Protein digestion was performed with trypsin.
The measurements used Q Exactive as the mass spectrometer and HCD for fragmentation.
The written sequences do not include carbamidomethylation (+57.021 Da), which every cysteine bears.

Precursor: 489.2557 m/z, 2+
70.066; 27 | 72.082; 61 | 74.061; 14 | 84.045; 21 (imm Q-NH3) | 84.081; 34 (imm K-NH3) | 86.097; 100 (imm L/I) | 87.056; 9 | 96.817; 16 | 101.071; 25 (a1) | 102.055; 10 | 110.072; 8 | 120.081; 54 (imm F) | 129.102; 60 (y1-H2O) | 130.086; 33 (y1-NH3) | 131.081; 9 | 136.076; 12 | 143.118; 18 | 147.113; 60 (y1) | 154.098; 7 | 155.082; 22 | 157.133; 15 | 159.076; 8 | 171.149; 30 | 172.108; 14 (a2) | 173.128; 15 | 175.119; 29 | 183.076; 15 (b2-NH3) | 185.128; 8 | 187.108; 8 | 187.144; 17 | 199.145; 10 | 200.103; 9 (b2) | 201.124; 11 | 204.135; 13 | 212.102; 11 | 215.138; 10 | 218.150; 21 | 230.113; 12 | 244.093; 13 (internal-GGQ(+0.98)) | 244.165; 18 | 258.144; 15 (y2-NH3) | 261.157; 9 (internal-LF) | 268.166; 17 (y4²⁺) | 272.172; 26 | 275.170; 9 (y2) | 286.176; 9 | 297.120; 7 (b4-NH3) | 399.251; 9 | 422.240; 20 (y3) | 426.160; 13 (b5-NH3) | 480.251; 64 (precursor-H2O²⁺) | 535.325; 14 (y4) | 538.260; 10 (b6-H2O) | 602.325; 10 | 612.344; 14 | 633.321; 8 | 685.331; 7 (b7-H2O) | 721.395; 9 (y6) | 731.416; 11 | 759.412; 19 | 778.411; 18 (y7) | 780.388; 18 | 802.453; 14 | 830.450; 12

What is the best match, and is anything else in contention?
QAGGQ(+0.98)LFQK
ID confidence: very high, 98%

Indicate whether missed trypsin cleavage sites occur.
Missed cleavages: none.

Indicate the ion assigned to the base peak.
Identity of m/z 86.097: imm L/I - the immonium ion of leucine or isoleucine.

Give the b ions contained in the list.
b2.

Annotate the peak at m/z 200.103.
The peak at m/z 200.103 belongs to b2, i.e. the first 2 residues (QA), charge 1+.